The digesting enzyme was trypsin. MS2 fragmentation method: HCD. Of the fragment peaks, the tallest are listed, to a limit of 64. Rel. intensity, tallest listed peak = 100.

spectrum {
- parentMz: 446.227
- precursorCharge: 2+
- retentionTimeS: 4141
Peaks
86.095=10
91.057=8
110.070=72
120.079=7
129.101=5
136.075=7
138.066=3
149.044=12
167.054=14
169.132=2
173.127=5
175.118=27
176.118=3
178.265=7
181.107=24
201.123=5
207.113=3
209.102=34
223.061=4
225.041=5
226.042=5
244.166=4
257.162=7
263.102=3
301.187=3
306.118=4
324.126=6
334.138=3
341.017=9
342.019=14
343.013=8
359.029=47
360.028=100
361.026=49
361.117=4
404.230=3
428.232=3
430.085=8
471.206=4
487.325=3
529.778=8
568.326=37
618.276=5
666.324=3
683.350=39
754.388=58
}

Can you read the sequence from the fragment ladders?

From precursor m/z 446.227 and charge 2+, the neutral mass comes to 890.439 Da.

The y-ion series, read from the C-terminus, with a start of 19.018 (water plus a proton):
y1 175.118: +156.100 = R
y(n) 568.326: +393.208 = an unassigned stretch
y(n) 683.350: +115.024 = D
y(n) 754.388: +71.038 = A
What is left from the last y ion to MH+: 137.06 = H

The b series goes from the N-terminus, and its starting value is a proton (1.007):
b2 209.102: +208.095 = possibly A + H
b3 324.126: +115.024 = D
b4 471.206: +147.080 = F
b5 618.276: +147.070 = F
From: last b ion; to: whole peptide (MH+ - H2O); difference: 255.16 = possibly R + V

b 618.276 plus y 175.118 differs from the neutral mass plus two protons by 99.06 = V

Assigned peptide HADFFVR, theoretical mass 890.440 Da.

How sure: 99%
Ions assigned:
110.07 → imm H
120.08 → imm F
175.12 → y1
181.11 → a2
209.10 → b2
257.16 → y2-NH3
263.10 → int. DF
306.12 → b3-H2O
324.13 → b3
334.14 → int. ADF
404.23 → y3-NH3
471.21 → b4
568.33 → y4
618.28 → b5
666.32 → y5-NH3
683.35 → y5
754.39 → y6